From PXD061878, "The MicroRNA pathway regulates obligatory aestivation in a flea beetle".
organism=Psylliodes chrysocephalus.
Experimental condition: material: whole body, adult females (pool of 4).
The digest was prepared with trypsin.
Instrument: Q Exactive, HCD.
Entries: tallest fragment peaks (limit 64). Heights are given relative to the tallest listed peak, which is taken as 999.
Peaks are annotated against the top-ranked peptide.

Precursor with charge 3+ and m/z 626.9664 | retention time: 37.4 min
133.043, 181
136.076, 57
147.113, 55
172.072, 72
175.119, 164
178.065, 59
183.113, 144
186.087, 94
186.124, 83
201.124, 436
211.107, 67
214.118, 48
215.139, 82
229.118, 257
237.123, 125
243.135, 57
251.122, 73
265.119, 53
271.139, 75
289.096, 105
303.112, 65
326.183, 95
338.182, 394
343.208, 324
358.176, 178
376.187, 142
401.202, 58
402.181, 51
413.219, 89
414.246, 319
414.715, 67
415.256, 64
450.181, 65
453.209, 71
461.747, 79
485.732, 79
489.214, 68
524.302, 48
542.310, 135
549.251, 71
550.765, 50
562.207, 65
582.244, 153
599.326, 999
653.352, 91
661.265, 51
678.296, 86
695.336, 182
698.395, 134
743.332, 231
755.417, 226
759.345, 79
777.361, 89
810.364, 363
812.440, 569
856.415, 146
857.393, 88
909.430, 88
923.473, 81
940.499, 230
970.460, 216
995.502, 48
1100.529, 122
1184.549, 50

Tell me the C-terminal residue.
R, that is, arginine.

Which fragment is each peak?
| m/z | ion |
|---|---|
| 338.182 | y2 |
| 810.364 | y6 |
| 743.332 | b6 |
| 970.460 | b8 |
| 695.336 | y5 |
| 175.119 | y1 |
| 856.415 | b7 |
| 909.430 | y7 |
| 215.139 | a2 |
| 485.732 | b8++ |
| 453.209 | y3 |
| 243.135 | b2 |
| 136.076 | imm Y |
| 1184.549 | b10 |

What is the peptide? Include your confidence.
  IENRDDINVDLEDYR (secure, 99%)